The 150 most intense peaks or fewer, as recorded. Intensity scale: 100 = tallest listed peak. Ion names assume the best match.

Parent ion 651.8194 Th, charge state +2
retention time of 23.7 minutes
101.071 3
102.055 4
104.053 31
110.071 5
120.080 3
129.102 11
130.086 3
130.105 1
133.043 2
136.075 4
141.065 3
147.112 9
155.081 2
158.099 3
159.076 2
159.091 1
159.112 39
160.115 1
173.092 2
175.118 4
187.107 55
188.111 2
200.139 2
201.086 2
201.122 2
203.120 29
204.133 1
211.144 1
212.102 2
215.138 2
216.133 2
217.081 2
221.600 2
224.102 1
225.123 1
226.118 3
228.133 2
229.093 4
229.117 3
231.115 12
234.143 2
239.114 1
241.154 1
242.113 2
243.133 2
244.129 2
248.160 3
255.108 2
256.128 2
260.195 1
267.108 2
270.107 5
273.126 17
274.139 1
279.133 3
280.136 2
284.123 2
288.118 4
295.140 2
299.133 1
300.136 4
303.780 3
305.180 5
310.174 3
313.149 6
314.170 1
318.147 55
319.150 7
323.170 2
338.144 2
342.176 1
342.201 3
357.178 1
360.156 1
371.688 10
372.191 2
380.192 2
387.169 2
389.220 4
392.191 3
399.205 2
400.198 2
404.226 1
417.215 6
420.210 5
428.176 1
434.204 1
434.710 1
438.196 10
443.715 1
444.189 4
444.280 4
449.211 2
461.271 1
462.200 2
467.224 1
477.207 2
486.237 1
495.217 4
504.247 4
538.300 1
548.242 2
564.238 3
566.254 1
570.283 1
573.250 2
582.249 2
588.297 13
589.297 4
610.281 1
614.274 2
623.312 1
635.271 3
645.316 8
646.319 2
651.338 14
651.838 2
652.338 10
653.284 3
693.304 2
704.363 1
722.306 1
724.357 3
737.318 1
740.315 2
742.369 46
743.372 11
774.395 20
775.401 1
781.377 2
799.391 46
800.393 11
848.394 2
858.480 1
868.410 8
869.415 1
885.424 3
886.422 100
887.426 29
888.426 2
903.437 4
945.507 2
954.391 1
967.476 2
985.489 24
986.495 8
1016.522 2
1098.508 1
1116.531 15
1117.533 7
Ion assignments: imm M 104.053 | y1-H2O 129.102 | y1-NH3 130.086 | y1-H2O 13C 130.105 | int. AS-H2O 141.065 | y1 147.112 | int. GP 155.081 | int. AS 159.076 | a2 159.112 | a2 13C 160.115 | b2 187.107 | b2 13C 188.111 | int. VM-CO 203.120 | int. GPG 212.102 | y2-H2O 216.133 | int. SGP-H2O 224.102 | int. GPA 226.118 | int. VM 231.115 | y2 234.143 | int. SGP 242.113 | int. VSG 244.129 | int. PAD 284.123 | int. SGPG 299.133 | b3-H2O 300.136 | y3 305.180 | b3 318.147 | b3 13C 319.150 | int. PGPA 323.170 | y8(2+) 371.688 | y8(2+) 13C 372.191 | a4 389.220 | b4-H2O 399.205 | y9(2+) 400.198 | b4 417.215 | y4 420.210 | int. PGPAD 438.196 | y10(2+) 443.715 | b5-H2O 486.237 | b5 504.247 | y6-H2O 570.283 | y6 588.297 | y6 13C 589.297 | y7 645.316 | y7 13C 646.319 | y8-H2O 724.357 | y8 742.369 | y8 13C 743.372 | y9-H2O 781.377 | y9 799.391 | y9 13C 800.393 | y10-H2O 868.410 | y10-H2O 13C 869.415 | y10 886.422 | y10 13C 887.426 | y10 13C2 888.426 | y11-H2O 967.476 | y11 985.489 | y11 13C 986.495 | y12 1116.531 | y12 13C 1117.533
Candidate peptides:
1. SVMVSGPGPADASK	confident
Modified residues: none; Calculated monoisotopic mass: 1301.6286 Da; Precursor mass error: -3.3 ppm; Matched intensity: 73%; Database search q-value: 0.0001

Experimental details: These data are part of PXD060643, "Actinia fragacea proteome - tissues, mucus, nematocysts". Species sampled: Actinia fragacea. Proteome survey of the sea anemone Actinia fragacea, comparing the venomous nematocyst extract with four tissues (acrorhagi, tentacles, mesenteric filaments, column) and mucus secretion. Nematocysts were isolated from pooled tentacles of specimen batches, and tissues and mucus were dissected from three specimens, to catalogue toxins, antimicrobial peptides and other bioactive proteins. Sample details: extract: SDT buffer protein extract, trypsin digest. The sample was digested using trypsin. Spectra from Q Exactive HF, fragmentation method HCD.